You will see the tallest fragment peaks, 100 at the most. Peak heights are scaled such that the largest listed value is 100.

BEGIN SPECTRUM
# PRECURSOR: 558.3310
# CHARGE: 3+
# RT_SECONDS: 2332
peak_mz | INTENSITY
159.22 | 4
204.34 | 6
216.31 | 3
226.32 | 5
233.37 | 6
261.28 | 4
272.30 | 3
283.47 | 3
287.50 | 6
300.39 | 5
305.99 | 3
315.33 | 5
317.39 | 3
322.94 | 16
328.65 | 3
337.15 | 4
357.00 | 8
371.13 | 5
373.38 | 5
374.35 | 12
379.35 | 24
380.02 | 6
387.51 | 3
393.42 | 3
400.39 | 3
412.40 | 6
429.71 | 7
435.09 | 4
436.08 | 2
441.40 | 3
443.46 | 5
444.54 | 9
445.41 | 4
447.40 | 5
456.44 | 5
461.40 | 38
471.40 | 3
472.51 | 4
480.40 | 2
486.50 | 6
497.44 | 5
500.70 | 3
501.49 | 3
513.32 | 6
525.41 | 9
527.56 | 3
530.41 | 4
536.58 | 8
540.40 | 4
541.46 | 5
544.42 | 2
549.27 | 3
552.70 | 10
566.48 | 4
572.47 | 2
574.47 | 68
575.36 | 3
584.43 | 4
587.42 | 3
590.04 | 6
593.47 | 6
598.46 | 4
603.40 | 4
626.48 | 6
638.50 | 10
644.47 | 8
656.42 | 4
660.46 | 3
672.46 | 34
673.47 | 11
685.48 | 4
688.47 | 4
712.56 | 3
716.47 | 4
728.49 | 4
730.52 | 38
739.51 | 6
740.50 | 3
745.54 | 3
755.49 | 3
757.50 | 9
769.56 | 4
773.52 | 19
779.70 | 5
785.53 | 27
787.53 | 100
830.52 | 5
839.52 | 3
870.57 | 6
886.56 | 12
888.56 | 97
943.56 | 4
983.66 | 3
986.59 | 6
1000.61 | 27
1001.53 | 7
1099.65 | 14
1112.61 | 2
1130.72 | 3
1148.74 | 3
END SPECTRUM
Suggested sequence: unassigned
Observed mass: 1671.971 Da

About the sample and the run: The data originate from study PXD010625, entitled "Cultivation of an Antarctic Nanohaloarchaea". Sample details: run type: fraction series; organism: Candidatus Nanohaloarchaeum antarcticus with Halorubrum lacusprofundi (enrichment co-culture); material: cells (whole cell protein extract); extract: SDS-PAGE gel slice, in-gel trypsin digest; fraction: gel slice 52-95 kDa. Digested with trypsin. Instrument of acquisition: Orbitrap Fusion Lumos. Expect fragment mass errors of up to 0.5 m/z.